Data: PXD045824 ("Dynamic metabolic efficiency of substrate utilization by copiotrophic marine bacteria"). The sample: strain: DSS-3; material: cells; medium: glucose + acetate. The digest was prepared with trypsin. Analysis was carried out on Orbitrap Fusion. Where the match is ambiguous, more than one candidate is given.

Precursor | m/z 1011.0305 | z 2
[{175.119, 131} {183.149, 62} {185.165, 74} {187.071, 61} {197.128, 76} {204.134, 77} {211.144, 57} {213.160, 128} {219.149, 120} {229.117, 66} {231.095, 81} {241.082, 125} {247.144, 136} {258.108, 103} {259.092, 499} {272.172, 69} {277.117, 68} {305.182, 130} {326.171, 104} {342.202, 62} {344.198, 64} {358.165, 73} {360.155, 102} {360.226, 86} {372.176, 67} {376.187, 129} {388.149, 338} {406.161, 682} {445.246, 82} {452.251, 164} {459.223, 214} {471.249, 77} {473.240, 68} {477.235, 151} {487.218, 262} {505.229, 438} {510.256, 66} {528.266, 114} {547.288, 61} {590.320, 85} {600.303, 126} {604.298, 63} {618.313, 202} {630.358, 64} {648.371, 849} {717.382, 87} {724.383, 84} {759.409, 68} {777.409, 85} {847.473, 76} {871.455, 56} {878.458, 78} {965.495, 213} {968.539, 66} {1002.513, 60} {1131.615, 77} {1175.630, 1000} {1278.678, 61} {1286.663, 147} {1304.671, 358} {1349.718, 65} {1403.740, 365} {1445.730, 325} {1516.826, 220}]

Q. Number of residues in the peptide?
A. Residue count: 18.

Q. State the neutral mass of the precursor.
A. Take the m/z, subtract 1.00728, multiply what remains by 2, and you get 2020.046 Da.

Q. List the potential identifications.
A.
1) EEFVIVEPISTEPVFTGK | 0.99

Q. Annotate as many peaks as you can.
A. 1175.630 is y11; 648.371 is y6; 406.161 is b3; 259.092 is b2; 505.229 is b4; 1403.740 is y13; 1304.671 is y12; 388.149 is b3-18; 487.218 is b4-18; 1516.826 is y14; 965.495 is y9; 618.313 is b5; 452.251 is y4; 477.235 is a4; 1286.663 is y12-18; 247.144 is int FV; 305.182 is y3; 376.187 is int EFV; 213.160 is int VI; 600.303 is b5-18; 241.082 is b2-18; 219.149 is int FV-28; 528.266 is int PISTE; 326.171 is int VEP; 717.382 is b6; 360.226 is int FVI; 777.409 is y7; 590.320 is a5; 445.246 is int PVFT; 231.095 is a2; 878.458 is y8; 204.134 is y2; 197.128 is int PV; 185.165 is int VI-28; 473.240 is int EPVF; 759.409 is y7-18; 277.117 is int EF; 229.117 is int VE; 630.358 is y6-18; 344.198 is int PVF; 183.149 is int PI-28; 342.202 is int IVE; 1002.513 is precursor-17^2+; 211.144 is int PI

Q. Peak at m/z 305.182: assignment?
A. m/z 305.182 = y3; the last 3 residues (TGK), charge 1+.

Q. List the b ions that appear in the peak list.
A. b2, b3, b4, b5 and b6.